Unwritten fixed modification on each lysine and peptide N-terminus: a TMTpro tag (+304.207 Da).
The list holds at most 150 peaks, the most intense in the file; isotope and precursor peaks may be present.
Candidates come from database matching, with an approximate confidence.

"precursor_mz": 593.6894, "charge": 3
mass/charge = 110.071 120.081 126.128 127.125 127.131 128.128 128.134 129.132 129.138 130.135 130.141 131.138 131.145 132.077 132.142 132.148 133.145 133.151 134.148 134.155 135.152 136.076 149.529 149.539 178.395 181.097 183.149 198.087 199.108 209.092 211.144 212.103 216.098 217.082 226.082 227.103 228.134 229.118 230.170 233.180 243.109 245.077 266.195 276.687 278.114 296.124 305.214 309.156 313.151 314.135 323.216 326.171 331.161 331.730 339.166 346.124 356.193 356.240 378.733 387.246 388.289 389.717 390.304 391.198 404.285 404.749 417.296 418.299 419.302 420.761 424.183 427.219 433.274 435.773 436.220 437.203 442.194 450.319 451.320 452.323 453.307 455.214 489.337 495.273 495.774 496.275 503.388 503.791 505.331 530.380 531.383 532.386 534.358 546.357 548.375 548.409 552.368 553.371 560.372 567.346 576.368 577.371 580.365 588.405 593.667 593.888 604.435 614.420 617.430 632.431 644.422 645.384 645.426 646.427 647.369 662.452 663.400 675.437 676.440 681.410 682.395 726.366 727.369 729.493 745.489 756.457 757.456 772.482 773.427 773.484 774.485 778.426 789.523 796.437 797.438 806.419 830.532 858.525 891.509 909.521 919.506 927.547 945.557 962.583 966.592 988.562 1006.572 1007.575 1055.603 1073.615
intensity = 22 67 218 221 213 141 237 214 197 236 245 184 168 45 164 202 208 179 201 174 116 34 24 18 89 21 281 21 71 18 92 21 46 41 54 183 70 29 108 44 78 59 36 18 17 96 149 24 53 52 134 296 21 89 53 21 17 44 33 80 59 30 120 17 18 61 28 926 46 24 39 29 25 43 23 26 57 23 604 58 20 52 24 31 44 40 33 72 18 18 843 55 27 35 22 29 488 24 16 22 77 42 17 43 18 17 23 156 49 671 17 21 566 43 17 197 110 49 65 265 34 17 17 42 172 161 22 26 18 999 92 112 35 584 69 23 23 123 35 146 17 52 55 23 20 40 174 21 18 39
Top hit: LLNQPLDETK
Match probability: 0.99
Close rivals: none
Molecular formula: C67[13C]14H137N15[15N]4O24 | Monoisotopic mass: 1778.0435 Da | Precursor error: +1.6 ppm | Source protein: Bud site selection protein 20 (BUD20, Q08004) | Residues the ladder does not order: none
Ions assigned: 451.32 -> y1, 552.37 -> y2, 276.69 -> y2++, 681.41 -> y3, 796.44 -> y4, 909.52 -> y5, 1006.57 -> y6, 503.79 -> y6++, 418.30 -> b1, 531.38 -> b2, 645.43 -> b3, 773.48 -> b4, 534.36 -> y2-H2O, 663.40 -> y3-H2O, 778.43 -> y4-H2O, 389.72 -> y4-H2O++, 891.51 -> y5-H2O, 988.56 -> y6-H2O, 495.27 -> y6-NH3++, 756.46 -> b4-NH3, 966.59 -> b6-NH3, 390.30 -> a1, 503.39 -> a2, 617.43 -> a3, 745.49 -> a4, 183.15 -> PL-CO internal, 211.14 -> PL internal, 217.08 -> DE-CO internal, 228.13 -> LN internal, 229.12 -> LD internal, 243.11 -> NQ internal, 245.08 -> DE internal, 326.17 -> PLD internal, 346.12 -> DET internal, 356.19 -> LNQ internal, 455.21 -> PLDE internal, 305.21 -> intact tag, 126.13 -> reporter ion, 127.13 -> reporter ion, 127.13 -> reporter ion, 128.13 -> reporter ion, 128.13 -> reporter ion, 129.13 -> reporter ion, 129.14 -> reporter ion, 130.14 -> reporter ion, 130.14 -> reporter ion, 131.14 -> reporter ion, 131.15 -> reporter ion, 132.14 -> reporter ion, 132.15 -> reporter ion, 133.15 -> reporter ion, 133.15 -> reporter ion, 134.15 -> reporter ion, 134.16 -> reporter ion, 135.15 -> reporter ion, 419.30 -> b1 iso1, 452.32 -> y1 iso1, 532.39 -> b2 iso1, 553.37 -> y2 iso1, 646.43 -> b3 iso1, 757.46 -> b4-NH3 iso1, 774.49 -> b4 iso1, 797.44 -> y4 iso1, 1007.58 -> y6 iso1

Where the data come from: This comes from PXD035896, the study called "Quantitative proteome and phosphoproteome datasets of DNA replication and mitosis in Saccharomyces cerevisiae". The sample was prepared from Saccharomyces cerevisiae. Sample conditions: strain: W303; material: cells; genotype: wild type; medium: YEPD (yeast extract, peptone, glucose); method: TMT isobaric labelling. The sample was digested using trypsin. Precursors were fragmented using HCD.